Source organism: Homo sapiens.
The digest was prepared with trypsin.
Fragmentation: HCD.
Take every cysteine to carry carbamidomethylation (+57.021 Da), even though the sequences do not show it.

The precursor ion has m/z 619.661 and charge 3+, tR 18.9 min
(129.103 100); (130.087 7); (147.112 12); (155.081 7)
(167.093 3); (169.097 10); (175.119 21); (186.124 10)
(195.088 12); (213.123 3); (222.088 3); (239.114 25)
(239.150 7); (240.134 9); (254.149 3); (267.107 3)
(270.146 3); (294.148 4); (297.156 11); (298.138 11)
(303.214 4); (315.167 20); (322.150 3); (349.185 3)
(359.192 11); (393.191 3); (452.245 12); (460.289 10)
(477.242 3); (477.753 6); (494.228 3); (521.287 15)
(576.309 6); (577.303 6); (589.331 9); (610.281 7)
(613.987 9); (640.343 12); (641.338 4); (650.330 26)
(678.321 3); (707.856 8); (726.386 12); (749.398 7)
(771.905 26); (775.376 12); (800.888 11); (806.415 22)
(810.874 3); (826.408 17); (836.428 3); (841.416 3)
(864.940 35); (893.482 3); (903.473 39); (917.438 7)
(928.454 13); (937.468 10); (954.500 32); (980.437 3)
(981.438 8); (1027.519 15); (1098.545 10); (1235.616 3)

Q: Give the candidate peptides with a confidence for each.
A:
- KGEPEREKPGVESMRK: firm, 99%

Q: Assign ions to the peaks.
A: 129.103 (y1-H2O), 130.087 (y1-NH3), 147.112 (y1), 155.081 (int PG), 169.097 (b2-NH3), 186.124 (b2), 254.149 (int PGV), 297.156 (b3-H2O), 298.138 (b3-NH3), 303.214 (y2), 315.167 (b3), 349.185 (b6++), 477.753 (b8++), 521.287 (y4), 613.987 (prec-NH3+++), 640.343 (int PEREK), 650.330 (y5), 749.398 (y6), 771.905 (y13++), 806.415 (y7), 826.408 (b7), 836.428 (y14++), 864.940 (y15++), 903.473 (y8), 937.468 (b8-NH3), 954.500 (b8)

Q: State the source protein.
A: Nck-associated protein 1 (NCKAP1, Q9Y2A7), residues 652 to 667.